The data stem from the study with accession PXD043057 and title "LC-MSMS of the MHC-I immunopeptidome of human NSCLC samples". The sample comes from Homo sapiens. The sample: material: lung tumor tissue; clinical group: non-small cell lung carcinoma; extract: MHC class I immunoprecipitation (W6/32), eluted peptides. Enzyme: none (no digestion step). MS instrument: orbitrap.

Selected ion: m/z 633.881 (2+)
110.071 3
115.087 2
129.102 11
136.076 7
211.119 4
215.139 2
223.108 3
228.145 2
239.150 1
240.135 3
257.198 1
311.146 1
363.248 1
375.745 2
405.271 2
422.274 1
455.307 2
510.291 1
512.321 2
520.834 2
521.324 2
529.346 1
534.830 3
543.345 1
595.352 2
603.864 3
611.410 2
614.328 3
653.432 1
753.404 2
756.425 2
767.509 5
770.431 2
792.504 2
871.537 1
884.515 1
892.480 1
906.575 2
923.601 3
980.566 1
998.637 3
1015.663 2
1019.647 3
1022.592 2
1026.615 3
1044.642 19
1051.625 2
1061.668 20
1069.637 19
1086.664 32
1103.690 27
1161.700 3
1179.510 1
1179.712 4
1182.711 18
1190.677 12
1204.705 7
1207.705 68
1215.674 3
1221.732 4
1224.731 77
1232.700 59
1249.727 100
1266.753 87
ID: ARIRRRLYY
How sure: fairly high, 90%
PTMs: none | Formula: C57H95N21O12 | Calculated monoisotopic mass: 1265.7469 Da | Explained intensity: 18% | Cleavages seen: 5 of 8 | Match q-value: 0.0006 | Protein match: Protein CNPPD1 (CNPPD1, Q9BV87) | Organism: Homo sapiens | Residues whose order the peaks leave open: A1-R2, I3-R4, L7-Y8
Peak annotations: [(136.08, "immonium Y"), (211.12, "b2-NH3+"), (228.15, "b2+"), (405.27, "b6++"), (534.83, "b8-NH3++"), (543.35, "b8++"), (614.33, "y4+"), (653.43, "b5+"), (753.40, "y5-NH3+"), (770.43, "y5+"), (792.50, "b6-NH3+"), (1022.59, "y7-NH3+"), (1266.75, "p+")]